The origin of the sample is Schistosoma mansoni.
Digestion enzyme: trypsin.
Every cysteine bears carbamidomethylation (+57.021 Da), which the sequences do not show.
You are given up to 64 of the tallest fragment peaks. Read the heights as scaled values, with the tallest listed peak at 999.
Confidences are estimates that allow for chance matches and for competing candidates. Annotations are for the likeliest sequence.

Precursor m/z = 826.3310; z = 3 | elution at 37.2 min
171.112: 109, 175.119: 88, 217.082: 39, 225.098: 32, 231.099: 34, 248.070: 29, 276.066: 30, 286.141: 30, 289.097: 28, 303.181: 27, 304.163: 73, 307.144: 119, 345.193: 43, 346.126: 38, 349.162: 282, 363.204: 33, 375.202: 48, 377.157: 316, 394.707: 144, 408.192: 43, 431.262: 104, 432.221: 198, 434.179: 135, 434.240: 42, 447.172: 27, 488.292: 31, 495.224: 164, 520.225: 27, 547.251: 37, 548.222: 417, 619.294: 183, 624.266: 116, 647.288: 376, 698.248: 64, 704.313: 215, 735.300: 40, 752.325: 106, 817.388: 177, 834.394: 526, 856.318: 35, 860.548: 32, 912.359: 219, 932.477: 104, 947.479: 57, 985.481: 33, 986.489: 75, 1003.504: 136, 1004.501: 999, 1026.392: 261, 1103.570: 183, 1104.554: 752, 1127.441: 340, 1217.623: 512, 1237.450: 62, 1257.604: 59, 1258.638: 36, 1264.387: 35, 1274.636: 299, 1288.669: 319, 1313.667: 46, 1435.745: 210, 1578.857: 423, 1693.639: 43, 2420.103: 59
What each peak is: b2 171.112, b3 286.141, y2 307.144, y3 408.192, y4 495.224, y5 624.266, y6-NH3 735.300, y6 752.325, y7 912.359, y8 1026.392, y9 1127.441, b11 1237.450
Assignment: GIDCSEETETDLTNCQESTCK
Probability correct: 0.99
Calculated mass: 2475.9676 Da; Explained intensity: 16%; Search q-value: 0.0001; Species: Schistosoma mansoni; Measured neutral mass: 2475.971 Da; Stretches of unproven order: G1-I2, C4-D11, C20-K21